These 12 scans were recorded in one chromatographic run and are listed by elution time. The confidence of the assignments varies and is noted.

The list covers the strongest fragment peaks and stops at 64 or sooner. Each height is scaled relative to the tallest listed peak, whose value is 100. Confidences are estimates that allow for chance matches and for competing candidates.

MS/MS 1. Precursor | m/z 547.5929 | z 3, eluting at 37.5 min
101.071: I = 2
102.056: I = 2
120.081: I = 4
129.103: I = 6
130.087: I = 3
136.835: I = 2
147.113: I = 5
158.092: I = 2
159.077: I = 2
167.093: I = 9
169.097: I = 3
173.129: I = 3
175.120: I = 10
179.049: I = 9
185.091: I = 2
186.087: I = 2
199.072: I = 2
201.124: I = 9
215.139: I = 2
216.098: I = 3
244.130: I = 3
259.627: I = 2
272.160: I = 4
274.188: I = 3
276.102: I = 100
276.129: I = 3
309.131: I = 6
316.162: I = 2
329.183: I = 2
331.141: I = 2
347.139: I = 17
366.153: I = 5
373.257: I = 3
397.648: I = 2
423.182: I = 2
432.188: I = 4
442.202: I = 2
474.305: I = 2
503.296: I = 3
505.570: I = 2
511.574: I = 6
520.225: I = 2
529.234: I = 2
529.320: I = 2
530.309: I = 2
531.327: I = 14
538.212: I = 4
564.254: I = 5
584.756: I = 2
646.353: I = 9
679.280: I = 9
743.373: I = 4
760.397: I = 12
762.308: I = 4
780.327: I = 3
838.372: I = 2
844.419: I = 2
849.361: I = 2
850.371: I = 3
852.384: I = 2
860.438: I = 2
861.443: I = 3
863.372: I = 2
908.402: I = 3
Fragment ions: y1 +R = 175.120, y2 +V = 274.188, y3 +V = 373.257, y4 +T = 474.305, y5 +G = 531.327, y6 +D = 646.353, y7 +N = 760.397, y8 +T = 861.443, b2 +H[+57.0215]N = 309.131, b3 +G = 366.153, b5 +PT = 564.254, b6 +D = 679.280, b7 +T = 780.327, y1-NH3 = 158.092, y7-NH3 = 743.373, y8-NH3 = 844.419, b6-H2O^2+ = 331.141, b8-H2O = 863.372, b8-H2O^2+ = 432.188, a1 = 167.093
First choice: H[+57.0215]NGPTDTTNDGTVVR
Confidence: 40%
Other contenders: [+57.0215]-HNGPTDTTNDGTVVR, 35%

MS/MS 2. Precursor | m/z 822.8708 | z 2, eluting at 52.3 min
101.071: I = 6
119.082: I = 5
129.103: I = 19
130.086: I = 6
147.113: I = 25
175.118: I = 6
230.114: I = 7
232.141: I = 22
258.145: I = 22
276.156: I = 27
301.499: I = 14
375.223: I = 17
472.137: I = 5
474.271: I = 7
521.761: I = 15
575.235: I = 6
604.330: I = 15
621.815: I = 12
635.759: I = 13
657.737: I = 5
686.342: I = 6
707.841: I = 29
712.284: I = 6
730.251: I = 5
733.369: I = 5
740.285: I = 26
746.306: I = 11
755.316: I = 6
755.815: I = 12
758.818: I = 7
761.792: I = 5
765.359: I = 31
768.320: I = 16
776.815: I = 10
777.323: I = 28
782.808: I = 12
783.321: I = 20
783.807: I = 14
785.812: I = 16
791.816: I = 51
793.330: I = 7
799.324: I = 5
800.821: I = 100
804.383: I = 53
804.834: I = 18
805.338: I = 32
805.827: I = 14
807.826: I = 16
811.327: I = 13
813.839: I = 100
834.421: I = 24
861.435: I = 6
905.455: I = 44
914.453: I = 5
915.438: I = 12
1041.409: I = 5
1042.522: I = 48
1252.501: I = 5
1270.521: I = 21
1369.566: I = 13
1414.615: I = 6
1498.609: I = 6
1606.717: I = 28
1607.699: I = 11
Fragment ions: y1 +K = 147.113, y2 +E = 276.156, y3 +V = 375.223, y5 +TQ = 604.330, y6 +E = 733.369, y7 +T = 834.421, y8 +A = 905.455, y9 +H = 1042.522, y9^2+ = 521.761, y11^2+ +SL = 621.815, y13^2+ +GD = 707.841, y14^2+ +N[+0.9840] = 765.359, b7 = 740.285, b8 +A = 811.327, b10 +TE = 1041.409, b12 +TQ = 1270.521, b12^2+ = 635.759, b13 +V = 1369.566, b14 +E = 1498.609, y1-H2O = 129.103, y1-NH3 = 130.086, y2-H2O = 258.145, b5-H2O = 472.137, b12-H2O = 1252.501, a7 = 712.284, a8 = 783.321, Q immonium = 101.071
First choice: DN[+0.9840]GDSLHATETQVEK
Confidence: 99%
Other contenders: n/a

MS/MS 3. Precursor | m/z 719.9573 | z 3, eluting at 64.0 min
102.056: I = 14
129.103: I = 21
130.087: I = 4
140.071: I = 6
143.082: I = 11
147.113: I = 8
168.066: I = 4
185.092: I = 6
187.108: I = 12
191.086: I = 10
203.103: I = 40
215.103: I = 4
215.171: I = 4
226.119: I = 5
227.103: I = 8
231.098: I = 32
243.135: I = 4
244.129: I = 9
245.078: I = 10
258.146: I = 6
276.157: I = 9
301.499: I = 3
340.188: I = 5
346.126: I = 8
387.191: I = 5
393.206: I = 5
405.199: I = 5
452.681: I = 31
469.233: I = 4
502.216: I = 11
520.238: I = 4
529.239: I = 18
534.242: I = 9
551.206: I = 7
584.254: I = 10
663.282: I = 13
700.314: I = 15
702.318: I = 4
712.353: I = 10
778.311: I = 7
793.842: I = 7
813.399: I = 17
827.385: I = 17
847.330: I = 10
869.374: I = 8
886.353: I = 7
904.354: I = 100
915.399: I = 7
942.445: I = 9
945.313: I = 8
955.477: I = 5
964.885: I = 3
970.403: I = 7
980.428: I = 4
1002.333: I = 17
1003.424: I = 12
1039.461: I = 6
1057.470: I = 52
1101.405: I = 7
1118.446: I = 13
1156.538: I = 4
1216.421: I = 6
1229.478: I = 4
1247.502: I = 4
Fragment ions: y1 +K = 147.113, y2 +E = 276.157, y3 +E = 405.199, y3^2+ = 203.103, y4 +E = 534.242, y5 +E = 663.282, y6 +D = 778.311, y7 +S[+79.9663] = 945.313, y8 +G = 1002.333, y9 +V = 1101.405, y9^2+ = 551.206, y10 +D = 1216.421, b2 +TE = 231.098, b3 +D = 346.126, b6 +KPE = 700.314, b7 +I = 813.399, b8 +E = 942.445, b9 +D = 1057.470, b9^2+ = 529.239, b10 +V = 1156.538, y1-H2O = 129.103, y1-NH3 = 130.087, y2-H2O = 258.146, y3-H2O = 387.191, y7-H3PO4 = 847.330, y8-H3PO4 = 904.354, y8-H3PO4^2+ = 452.681, y9-H3PO4 = 1003.424, y9-H3PO4^2+ = 502.216, y10-H3PO4 = 1118.446, y11-H3PO4 = 1247.502, y14-H3PO4^2+ = 793.842, y16-H3PO4^2+ = 915.399, b9-H2O = 1039.461, b9-H2O^2+ = 520.238, int DV-CO = 187.108, int DV = 215.103, int PE = 227.103, int EI = 243.135, int DK = 244.129, int ED = 245.078, int PEI = 340.188, int PEIE = 469.233, int PEIED = 584.254, E immonium = 102.056
First choice: TEDKPEIEDVGS[+79.9663]DEEEEK
Confidence: 99%
Other contenders: n/a

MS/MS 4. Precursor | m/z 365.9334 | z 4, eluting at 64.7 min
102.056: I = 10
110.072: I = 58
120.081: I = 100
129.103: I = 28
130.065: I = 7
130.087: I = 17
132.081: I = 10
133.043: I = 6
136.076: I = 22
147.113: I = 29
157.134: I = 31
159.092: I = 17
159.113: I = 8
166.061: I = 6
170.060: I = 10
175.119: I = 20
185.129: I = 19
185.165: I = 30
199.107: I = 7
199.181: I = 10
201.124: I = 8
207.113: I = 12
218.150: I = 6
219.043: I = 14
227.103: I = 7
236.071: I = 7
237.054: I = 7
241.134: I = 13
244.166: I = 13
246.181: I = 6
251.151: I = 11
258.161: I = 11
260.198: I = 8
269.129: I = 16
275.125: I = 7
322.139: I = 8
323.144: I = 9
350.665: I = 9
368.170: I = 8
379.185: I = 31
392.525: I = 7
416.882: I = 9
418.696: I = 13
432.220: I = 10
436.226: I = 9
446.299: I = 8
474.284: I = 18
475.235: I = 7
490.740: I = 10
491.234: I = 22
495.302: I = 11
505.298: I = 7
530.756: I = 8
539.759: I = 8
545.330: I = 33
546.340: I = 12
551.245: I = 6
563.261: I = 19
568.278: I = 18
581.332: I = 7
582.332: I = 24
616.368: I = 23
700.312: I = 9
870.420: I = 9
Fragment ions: y1 +K = 147.113, y2 +P = 244.166, y5^2+ +HH[+57.0215]C[+57.0215] = 368.170, y6^2+ +T = 418.696, y7^2+ +I = 475.235, y8^2+ +E = 539.759, y9^3+ +P = 392.525, b7^2+ = 432.220, y1-H2O = 129.103, y1-NH3 = 130.087, y8-H2O^2+ = 530.756, a2 = 258.161, E immonium = 102.056, H immonium = 110.072, C(cam) immonium = 133.043, W immonium = 159.092
First choice: WVPEITHH[+57.0215]C[+57.0215]PK
Confidence: 40%
Other contenders: WVPEITH[+57.0215]HC[+57.0215]PK, 35%

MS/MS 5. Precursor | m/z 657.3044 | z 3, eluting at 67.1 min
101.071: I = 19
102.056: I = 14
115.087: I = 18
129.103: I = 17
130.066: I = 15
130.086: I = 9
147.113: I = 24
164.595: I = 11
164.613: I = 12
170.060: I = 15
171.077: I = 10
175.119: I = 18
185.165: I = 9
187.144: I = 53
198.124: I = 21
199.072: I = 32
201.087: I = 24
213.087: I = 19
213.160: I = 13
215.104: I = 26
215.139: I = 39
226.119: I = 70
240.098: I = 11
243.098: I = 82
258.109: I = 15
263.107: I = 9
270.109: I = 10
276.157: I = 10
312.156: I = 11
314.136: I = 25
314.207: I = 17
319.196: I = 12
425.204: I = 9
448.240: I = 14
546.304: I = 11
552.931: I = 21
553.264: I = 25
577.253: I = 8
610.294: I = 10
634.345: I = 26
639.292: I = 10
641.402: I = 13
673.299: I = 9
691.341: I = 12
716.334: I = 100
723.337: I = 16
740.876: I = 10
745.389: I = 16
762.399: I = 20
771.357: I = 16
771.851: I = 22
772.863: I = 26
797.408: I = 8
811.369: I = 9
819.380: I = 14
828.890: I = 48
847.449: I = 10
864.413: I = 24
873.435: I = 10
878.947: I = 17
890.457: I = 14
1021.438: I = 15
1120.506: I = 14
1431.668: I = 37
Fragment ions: y1 +K = 147.113, y2 +E = 276.157, y6 = 819.380, y8 +SD = 1021.438, y9 +V = 1120.506, y10^2+ +V = 610.294, y12 +PD = 1431.668, y12^2+ = 716.334, y14^2+ +PQ = 828.890, y14^3+ = 552.931, y15^2+ +A = 864.413, b2 +[+26.0157]-TD = 243.098, b3 +A = 314.136, y1-H2O = 129.103, y1-NH3 = 130.086, y2-NH3^2+ = 130.066, y13-H2O^2+ = 771.357, y13-NH3^2+ = 771.851, a2 = 215.104, int PDV = 312.156, Q immonium = 101.071, E immonium = 102.056, y14^3+ 13C = 553.264
First choice: [+26.0157]-TDAPQPDVVSDEREEEK
Confidence: 70%
Other contenders: n/a

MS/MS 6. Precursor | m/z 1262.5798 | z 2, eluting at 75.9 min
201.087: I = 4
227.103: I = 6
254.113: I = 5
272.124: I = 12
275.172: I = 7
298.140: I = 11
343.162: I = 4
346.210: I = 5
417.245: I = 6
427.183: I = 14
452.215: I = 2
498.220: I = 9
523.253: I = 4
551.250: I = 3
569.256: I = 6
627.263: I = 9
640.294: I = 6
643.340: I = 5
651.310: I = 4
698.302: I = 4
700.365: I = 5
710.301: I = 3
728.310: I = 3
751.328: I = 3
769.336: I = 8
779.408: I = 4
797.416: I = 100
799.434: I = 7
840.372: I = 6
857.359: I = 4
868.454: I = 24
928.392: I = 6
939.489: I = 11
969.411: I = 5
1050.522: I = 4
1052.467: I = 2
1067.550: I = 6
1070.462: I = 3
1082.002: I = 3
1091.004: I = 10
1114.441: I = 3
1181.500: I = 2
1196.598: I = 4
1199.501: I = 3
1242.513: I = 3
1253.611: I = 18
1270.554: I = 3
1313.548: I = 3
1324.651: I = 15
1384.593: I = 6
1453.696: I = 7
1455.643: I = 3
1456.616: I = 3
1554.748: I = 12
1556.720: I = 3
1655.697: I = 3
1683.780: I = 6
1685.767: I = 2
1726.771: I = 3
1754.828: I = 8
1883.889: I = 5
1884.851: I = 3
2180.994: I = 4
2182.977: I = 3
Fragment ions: y3 +GAK = 275.172, y4 +A = 346.210, y5 +A = 417.245, y7 +PE = 643.340, y8 +G = 700.365, y9 +P = 797.416, y10 +A = 868.454, y11 +A = 939.489, y12 +Q = 1067.550, y13 +E = 1196.598, y14 +G = 1253.611, y15 +A = 1324.651, y16 +E = 1453.696, y17 +T = 1554.748, y18 +E = 1683.780, y19 +A = 1754.828, y23 = 2180.994, y23^2+ = 1091.004, b2 +EA = 201.087, b3 +A = 272.124, b4 +A = 343.162, b6 +PE = 569.256, b7 +A = 640.294, b8 +E = 769.336, b9 +A = 840.372, b10 +E = 969.411, b11 +T = 1070.462, b12 +E = 1199.501, b13 +A = 1270.554, b15 +GE = 1456.616, b17 +QA = 1655.697, y9-H2O = 779.408, y12-NH3 = 1050.522, y23-H2O^2+ = 1082.002, b3-H2O = 254.113, b6-H2O = 551.250, b8-H2O = 751.328, b11-H2O = 1052.467, b12-H2O = 1181.500, int PE = 227.103, int APE = 298.140, int PEAE = 427.183, int PGPEA = 452.215, int PEAEA = 498.220, int PGPEAA = 523.253, int PEAEAE = 627.263
First choice: EAAAPEAEAETEAGEQAAPGPEAAGAK isolated at M+1
Confidence: 99%
Other contenders: n/a

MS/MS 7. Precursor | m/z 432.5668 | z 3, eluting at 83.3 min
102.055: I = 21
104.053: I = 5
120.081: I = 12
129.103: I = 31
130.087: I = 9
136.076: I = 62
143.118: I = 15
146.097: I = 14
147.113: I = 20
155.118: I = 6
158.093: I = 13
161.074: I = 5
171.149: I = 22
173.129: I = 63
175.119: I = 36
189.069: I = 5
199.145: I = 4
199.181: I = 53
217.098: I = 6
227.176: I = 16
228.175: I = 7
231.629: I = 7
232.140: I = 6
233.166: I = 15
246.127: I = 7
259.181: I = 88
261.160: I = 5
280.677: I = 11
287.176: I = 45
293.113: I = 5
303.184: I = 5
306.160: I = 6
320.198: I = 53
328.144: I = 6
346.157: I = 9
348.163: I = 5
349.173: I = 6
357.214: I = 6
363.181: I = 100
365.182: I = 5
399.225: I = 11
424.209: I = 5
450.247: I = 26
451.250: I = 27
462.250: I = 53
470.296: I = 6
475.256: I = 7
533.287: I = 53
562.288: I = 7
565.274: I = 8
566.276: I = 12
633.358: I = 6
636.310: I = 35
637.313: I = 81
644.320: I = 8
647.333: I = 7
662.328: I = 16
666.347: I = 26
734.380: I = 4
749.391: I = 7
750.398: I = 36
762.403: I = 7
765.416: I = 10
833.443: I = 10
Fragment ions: y1 +R = 175.119, y2 +M = 306.160, y3 +G = 363.181, y4 +V = 462.250, y4^2+ = 231.629, y5 +A = 533.287, y6 +E = 662.328, b3 +VKE = 357.214, b4 +L = 470.296, b5 +Y = 633.358, b6 +E = 762.403, b7 +A = 833.443, y1-NH3 = 158.093, y3-NH3 = 346.157, y6-H2O = 644.320, E immonium = 102.055, M immonium = 104.053, Y immonium = 136.076
First choice: VKELYEAVGMR isolated at M+1
Confidence: 99%
Other contenders: n/a

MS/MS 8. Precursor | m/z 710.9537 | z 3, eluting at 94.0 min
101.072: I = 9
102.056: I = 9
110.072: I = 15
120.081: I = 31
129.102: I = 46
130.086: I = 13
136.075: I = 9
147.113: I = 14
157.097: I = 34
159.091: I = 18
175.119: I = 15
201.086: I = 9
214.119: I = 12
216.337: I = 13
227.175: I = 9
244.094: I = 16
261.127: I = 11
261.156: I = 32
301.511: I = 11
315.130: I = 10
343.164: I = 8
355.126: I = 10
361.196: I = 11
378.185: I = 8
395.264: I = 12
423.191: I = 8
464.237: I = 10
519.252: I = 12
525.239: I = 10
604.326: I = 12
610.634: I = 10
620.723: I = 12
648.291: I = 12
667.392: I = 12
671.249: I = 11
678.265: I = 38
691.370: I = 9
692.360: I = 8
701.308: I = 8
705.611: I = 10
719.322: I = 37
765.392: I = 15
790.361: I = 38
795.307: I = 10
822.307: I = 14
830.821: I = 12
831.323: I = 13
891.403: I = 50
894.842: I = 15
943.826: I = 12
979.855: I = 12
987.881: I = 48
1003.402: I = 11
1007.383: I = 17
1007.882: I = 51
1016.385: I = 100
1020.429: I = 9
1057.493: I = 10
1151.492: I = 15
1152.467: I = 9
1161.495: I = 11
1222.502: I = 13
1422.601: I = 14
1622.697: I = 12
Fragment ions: y1 +K = 147.113, y2 +N = 261.156, y5 +EEE = 648.291, y6 +A = 719.322, y7 +A = 790.361, y8 +T = 891.403, y9 +E = 1020.429, y10 +M = 1151.492, y11 +A = 1222.502, y13 +AE = 1422.601, y14^2+ +E[+37.9469] = 795.307, y15^2+ +A = 830.821, y16^2+ +Q = 894.842, y18^2+ +GE = 987.881, y19^2+ +G = 1016.385, b2 +VG = 157.097, b3 +G = 214.119, b4 +E = 343.164, y1-NH3 = 130.086, y6-H2O = 701.308, y9-NH3 = 1003.402, y15-NH3^2+ = 822.307, y19-H2O^2+ = 1007.383, y19-NH3^2+ = 1007.882, b6-NH3 = 525.239, a2 = 129.102, int AE = 201.086, int EN = 244.094, int GEQ = 315.130, Q immonium = 101.072, E immonium = 102.056, y15^2+ 13C = 831.323
First choice: VGGEQAEAEAMETAAEEENK with a calcium ion in place of two protons (+37.947 Da); the site is not settled
Confidence: 90%
Other contenders: n/a

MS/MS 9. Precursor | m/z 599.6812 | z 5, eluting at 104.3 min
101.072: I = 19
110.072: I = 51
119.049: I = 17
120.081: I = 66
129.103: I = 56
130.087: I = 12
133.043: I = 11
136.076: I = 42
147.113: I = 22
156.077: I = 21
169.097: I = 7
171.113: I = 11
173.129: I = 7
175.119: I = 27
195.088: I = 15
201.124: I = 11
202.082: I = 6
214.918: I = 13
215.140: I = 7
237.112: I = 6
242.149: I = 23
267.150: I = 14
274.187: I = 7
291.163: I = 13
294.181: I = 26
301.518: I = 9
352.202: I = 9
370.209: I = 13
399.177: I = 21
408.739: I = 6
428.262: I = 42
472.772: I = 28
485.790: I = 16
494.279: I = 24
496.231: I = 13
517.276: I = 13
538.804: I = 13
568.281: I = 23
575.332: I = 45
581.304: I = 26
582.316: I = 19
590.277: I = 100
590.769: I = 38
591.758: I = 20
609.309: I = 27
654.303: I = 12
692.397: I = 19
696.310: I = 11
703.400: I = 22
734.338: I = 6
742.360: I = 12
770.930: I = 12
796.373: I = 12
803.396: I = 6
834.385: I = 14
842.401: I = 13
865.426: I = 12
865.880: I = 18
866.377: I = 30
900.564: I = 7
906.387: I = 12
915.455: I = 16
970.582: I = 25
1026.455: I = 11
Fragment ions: y1 +R = 175.119, y2 +V = 274.187, y4 +GY = 494.279, y10 = 1026.455, y16^2+ = 865.880, b2 +GH = 195.088, b4 +FG = 399.177, b5 +P = 496.231, b6 +I = 609.309, b24^3+ = 834.385, int SGG = 202.082, H immonium = 110.072, F immonium = 120.081, Y immonium = 136.076, y16^2+ 13C = 866.377
First choice: GHFGPINSVAFHPDGK[+57.0215]SYSSGGEDGYVR
Confidence: 35%
Other contenders: n/a

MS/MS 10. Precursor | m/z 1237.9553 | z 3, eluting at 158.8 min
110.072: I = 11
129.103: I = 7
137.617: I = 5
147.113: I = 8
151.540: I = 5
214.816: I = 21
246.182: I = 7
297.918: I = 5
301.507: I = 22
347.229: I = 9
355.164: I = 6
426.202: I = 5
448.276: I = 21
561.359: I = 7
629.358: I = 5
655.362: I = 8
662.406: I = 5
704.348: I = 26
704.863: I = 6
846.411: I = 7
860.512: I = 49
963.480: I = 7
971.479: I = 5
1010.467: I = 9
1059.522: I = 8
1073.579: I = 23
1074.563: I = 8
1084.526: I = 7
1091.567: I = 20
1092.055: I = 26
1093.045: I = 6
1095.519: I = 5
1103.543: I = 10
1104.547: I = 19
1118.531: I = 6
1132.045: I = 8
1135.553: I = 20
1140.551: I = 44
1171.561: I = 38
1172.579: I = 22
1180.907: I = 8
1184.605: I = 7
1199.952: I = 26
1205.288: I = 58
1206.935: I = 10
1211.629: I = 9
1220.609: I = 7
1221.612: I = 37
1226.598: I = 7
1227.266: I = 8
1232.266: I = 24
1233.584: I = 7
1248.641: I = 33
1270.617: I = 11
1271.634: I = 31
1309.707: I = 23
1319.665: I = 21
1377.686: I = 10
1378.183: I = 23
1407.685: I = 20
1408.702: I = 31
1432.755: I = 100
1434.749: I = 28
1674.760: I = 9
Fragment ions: y1 +K = 147.113, y2 +V = 246.182, y3 +T = 347.229, y4 +T = 448.276, y5 +L = 561.359, y6 +T = 662.406, y8 +PT = 860.512, y10 +GS[+79.9663] = 1084.526, y11 +S = 1171.561, y12 +V = 1270.617, y13 +H = 1407.685, y13^2+ = 704.348, y16^2+ +NAV = 846.411, y18^2+ +AY = 963.480, y21^2+ +PQE = 1140.551, b10 = 1135.553, b11 +I = 1248.641, b12 +A = 1319.665, b13 +I = 1432.755, b20^2+ = 1103.543, b22^2+ +VH = 1221.612, y1-H2O = 129.103, y9-NH3 = 1010.467, y11-H3PO4 = 1073.579, y13-H3PO4 = 1309.707, y13-H3PO4^2+ = 655.362, y21-H3PO4^2+ = 1091.567, y21-NH3^2+ = 1132.045, b10-NH3 = 1118.531, b19-NH3^2+ = 1059.522, b26-H3PO4^2+ = 1377.686, precursor-H3PO4^3+ = 1205.288, precursor-NH3^3+ = 1232.266, int PQE = 355.164, int PQEA = 426.202, H immonium = 110.072, b26-H3PO4^2+ 13C = 1378.183
First choice: GDLQQQNITHIAIPQEAYNAVHVSGS[+79.9663]PTTLTTVK
Confidence: 98%
Other contenders: n/a

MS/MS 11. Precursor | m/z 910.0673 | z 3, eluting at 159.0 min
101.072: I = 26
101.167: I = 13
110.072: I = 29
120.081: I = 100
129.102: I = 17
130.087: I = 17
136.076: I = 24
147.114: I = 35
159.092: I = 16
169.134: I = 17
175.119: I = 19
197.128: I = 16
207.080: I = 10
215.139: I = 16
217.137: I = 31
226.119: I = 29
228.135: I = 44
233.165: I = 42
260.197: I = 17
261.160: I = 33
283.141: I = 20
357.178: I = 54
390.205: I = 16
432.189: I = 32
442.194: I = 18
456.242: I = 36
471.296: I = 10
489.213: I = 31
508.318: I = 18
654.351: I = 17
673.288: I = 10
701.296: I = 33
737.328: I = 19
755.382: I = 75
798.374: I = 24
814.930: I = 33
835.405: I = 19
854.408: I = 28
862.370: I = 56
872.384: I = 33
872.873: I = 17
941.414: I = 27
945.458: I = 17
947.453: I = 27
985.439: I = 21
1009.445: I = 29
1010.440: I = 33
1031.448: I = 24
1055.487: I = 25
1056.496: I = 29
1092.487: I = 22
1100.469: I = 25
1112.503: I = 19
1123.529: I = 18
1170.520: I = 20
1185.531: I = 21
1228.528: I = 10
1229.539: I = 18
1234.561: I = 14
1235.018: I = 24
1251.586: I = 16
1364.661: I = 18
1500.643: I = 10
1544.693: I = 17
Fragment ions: y1 +K = 147.114, y2 +I = 260.197, y4 +TF = 508.318, y7 +AC[+57.0215]D = 854.408, y8 +M = 985.439, y9 +D = 1100.469, y10 +Q = 1228.528, b2 +LF = 261.160, b3 +E = 390.205, b8 = 1092.487, b9 +H = 1229.539, b11^2+ +DG = 701.296, b12 +V = 1500.643, b14^2+ +QD = 872.384, b20^2+ = 1235.018, y1-H2O = 129.102, y1-NH3 = 130.087, a2 = 233.165, Q immonium = 101.072, H immonium = 110.072, F immonium = 120.081
First choice: LFEFMH[+57.0215]ETHDGVQDMAC[+57.0215]DTFIK
Confidence: 45%
Other contenders: LFEFMHE[+57.0215]THDGVQDMAC[+57.0215]DTFIK, 10%; LFEFMHETH[+57.0215]DGVQDMAC[+57.0215]DTFIK, 10%

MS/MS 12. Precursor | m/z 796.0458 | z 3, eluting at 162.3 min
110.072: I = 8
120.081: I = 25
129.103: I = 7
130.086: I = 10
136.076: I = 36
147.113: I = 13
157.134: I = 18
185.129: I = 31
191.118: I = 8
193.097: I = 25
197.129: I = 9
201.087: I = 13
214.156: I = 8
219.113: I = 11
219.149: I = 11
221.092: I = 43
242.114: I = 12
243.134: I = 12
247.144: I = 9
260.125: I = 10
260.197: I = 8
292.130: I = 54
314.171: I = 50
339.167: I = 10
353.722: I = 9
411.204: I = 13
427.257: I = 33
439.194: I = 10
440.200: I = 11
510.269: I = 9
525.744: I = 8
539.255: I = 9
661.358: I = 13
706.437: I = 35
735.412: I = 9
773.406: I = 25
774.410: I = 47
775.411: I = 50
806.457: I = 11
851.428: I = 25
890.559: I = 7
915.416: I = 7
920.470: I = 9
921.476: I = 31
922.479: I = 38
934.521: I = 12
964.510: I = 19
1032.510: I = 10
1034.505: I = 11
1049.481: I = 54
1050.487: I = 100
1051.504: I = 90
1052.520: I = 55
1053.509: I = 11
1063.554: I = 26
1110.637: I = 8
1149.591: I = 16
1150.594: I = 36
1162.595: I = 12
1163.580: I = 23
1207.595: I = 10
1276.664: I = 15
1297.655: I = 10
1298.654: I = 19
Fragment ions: y1 +K = 147.113, y6 = 661.358, y7 +W[+3.9949] = 851.428, y8 +I = 964.510, y10 +NE = 1207.595, b9 = 1032.510, y1-H2O = 129.103, y1-NH3 = 130.086, b3-NH3 = 339.167, b8-H2O = 915.416, a2 = 214.156, F immonium = 120.081
First choice: QLNAEFTEVM[+15.9949]NEIW[+3.9949]TNEAVK
Confidence: 40%
Other contenders: n/a

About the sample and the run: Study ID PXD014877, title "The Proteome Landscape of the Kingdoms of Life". Recorded for this sample: organism: Gallus gallus; fraction: high-pH fraction 7. The peptides come from proteins digested with trypsin. How were the spectra acquired? On Q Exactive, using HCD.